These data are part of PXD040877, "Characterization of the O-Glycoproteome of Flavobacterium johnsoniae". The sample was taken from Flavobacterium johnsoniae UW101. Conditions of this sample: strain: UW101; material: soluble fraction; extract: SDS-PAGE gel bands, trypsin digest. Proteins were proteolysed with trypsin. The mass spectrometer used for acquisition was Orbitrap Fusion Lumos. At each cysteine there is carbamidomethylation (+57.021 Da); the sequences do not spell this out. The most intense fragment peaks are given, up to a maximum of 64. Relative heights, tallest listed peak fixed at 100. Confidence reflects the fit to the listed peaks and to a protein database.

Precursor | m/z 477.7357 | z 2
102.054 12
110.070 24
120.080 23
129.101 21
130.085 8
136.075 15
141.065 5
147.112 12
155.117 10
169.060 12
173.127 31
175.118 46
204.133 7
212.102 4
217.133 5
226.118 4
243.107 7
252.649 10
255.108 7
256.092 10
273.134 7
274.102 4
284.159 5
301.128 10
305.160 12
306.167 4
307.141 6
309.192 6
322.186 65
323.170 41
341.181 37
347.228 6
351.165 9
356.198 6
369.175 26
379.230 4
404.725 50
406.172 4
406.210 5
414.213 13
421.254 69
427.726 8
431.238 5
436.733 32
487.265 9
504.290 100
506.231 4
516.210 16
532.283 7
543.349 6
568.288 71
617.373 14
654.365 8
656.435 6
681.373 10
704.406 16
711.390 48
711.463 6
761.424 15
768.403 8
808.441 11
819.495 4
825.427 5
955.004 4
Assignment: EGSIM[Oxidation]VFR
Confidence: very strong
Competing matches: none
Modified residues: oxidation on M5
Calculated monoisotopic mass: 953.4641 Da
Source protein: Transporter, hydrophobe/amphiphile efflux-1 (HAE1) family (Fjoh_3227, A5FEW6)
Residues whose order the peaks leave open: none
Annotation: 102.054 -> a1+, 120.080 -> imm. F, 169.060 -> b2-H2O+, 175.118 -> y1+, 256.092 -> b3-H2O+, 274.102 -> b3+, 305.160 -> y2-NH3+, 322.186 -> y2+, 369.175 -> b4-H2O+, 421.254 -> y3+, 504.290 -> y4-CH4SO+, 516.210 -> b5-H2O+, 568.288 -> y4+, 617.373 -> y5-CH4SO+, 681.373 -> y5+, 704.406 -> y6-CH4SO+, 761.424 -> y7-CH4SO+, 768.403 -> y6+, 825.427 -> y7+